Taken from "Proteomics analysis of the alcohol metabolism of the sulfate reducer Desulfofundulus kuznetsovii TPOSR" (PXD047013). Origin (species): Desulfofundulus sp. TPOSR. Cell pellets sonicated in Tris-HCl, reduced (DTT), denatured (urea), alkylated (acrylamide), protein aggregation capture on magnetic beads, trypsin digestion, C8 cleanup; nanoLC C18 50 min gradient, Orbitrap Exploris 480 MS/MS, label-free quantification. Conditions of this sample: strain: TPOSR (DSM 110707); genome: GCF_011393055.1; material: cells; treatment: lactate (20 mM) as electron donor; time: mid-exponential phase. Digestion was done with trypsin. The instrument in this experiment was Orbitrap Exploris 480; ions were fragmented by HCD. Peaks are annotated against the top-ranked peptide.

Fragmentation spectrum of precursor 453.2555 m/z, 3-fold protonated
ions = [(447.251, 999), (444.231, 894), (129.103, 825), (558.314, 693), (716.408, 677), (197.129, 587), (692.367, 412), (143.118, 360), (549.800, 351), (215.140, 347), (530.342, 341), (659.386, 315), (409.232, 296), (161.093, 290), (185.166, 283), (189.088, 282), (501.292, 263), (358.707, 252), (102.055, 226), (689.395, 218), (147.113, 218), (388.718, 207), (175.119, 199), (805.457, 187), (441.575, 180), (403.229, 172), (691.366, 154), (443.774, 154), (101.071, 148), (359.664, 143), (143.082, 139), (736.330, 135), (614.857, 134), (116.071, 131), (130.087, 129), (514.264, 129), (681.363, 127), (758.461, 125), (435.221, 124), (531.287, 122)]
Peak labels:
imm(Q)	101.071
a1	102.055
y1-H2O	129.103
y1-NH3	130.087
y1	147.113
a2	215.140
y3	403.229
y7++	443.774
prec-H2O+++	447.251
y8++	501.292
y4-NH3	514.264
y4	531.287
y9-NH3++	549.800
y9++	558.314
y10++	614.857
y5	659.386
b6-H2O	681.363
y6	758.461
Candidates, best first:
#1 ELNDKVKQQQK 0.99
Molecular formula: C57H100N18O20; Precursor error: +6.3 ppm; Intensity explained: 46%; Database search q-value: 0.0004; Protein: Ribosome-recycling factor (frr, A0A1M6B384); Location: 135-145; Residues the ladder does not order: none